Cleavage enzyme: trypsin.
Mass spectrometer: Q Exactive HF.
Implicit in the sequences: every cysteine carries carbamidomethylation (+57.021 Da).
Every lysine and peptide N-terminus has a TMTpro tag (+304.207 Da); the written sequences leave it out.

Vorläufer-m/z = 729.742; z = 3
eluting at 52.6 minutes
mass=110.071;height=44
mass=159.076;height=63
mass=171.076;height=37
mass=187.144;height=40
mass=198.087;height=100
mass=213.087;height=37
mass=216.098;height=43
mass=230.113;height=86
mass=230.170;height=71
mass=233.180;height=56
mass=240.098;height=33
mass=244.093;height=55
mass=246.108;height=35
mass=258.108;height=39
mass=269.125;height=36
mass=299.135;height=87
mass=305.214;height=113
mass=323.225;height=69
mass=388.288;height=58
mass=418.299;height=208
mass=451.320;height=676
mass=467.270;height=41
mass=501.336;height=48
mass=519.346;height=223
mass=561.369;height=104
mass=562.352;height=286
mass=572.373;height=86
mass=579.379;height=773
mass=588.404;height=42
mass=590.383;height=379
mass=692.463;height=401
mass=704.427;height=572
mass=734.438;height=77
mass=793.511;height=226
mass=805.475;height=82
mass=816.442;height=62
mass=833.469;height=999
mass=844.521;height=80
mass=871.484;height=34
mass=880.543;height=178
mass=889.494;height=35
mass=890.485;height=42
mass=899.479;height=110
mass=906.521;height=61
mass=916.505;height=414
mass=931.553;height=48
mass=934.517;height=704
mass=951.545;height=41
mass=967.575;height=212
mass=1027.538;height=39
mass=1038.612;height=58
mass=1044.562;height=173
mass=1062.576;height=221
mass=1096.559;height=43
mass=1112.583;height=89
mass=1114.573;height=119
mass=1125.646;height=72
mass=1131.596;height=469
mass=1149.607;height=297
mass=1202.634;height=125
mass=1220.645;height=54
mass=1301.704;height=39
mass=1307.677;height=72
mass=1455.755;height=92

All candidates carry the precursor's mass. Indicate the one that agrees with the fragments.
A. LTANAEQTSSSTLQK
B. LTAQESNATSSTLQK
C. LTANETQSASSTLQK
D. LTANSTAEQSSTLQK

LTANETQSASSTLQK, labeled C. Matched b and y ions by option: 12 for A, 12 for B, 18 for C and 12 for D.

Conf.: 99%
Assignments: y1 451.320; y2 579.379; y3 692.463; y4 793.511; y5 880.543; y6 967.575; y7 1038.612; y8 1125.646; b1 418.299; b2 519.346; b3 590.383; b4 704.427; b5 833.469; b6 934.517; b7 1062.576; b8 1149.607; b9 1220.645; b10 1307.677; y2-H2O 561.369; y2-NH3 562.352; b2-H2O 501.336; b3-H2O 572.373; b5-NH3 816.442; b6-H2O 916.505; b7-H2O 1044.562; b8-H2O 1131.596; b9-H2O 1202.634; a5 805.475; a6 906.521; internal SA 159.076; internal QS-H2O 198.087; internal QS 216.098; internal TQ 230.113; internal NE 244.093; internal SAS 246.108; cleaved tag 305.214